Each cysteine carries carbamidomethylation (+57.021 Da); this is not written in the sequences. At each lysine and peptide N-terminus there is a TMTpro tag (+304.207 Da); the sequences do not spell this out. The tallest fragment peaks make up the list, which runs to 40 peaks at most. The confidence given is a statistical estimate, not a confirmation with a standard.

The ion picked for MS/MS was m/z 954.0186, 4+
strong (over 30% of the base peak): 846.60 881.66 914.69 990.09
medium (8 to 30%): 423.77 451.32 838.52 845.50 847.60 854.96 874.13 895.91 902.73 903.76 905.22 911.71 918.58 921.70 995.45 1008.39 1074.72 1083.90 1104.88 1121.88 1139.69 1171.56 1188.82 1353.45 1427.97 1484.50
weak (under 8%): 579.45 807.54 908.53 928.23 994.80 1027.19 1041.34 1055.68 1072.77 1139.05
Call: SQSSNDTFPTAMHIAAAIEVHEVLLPGLQK
Confidence: 99%
Alternatives: none
Chemical formula: C157[13C]14H276N40[15N]4O51S
Monoisotopic mass: 3812.0428 Da
Intensity explained: 72%
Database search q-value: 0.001
From protein: Fumarate hydratase, mitochondrial (FH, P07954)
Location: 184-213
Measured neutral mass: 3812.045 Da
Peaks accounted for: b(23)³⁺ (914.69), b(25)³⁺ (990.09), y(5) (846.60), y(22)³⁺ or b(22)³⁺ (881.66), y(5) isotope (847.60), b(25)²⁺ (1484.50), y(18)²⁺ or b(29)³⁺ (1121.88), b(14)²⁺ (911.71), y(1) (451.32), b(21)³⁺ (838.52), b(20)²⁺ (1188.82), b(13)²⁺ (854.96), b(18)²⁺ (1074.72), b(24)²⁺ (1427.97), b(8) (1171.56), y(5)²⁺ (423.77), b(27)³⁺ (1041.34), b(19)²⁺ (1139.05), y(7) (1072.77), y(7)-NH3 (1055.68)

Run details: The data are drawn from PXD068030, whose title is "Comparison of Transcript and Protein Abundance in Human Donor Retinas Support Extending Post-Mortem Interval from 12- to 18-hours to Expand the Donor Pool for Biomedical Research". organism=Homo sapiens. Sample conditions: material: retina (macular punch inferior to fovea); mixed in multiplex: post-mortem interval 12 h and 18 h, 7 donors; fraction: high pH fraction 32% acetonitrile. Proteins were cut into peptides with trypsin. Instrument used: Orbitrap Eclipse. Fragmentation used: CID. Low-resolution MS/MS; allow 0.5 m/z on fragment masses.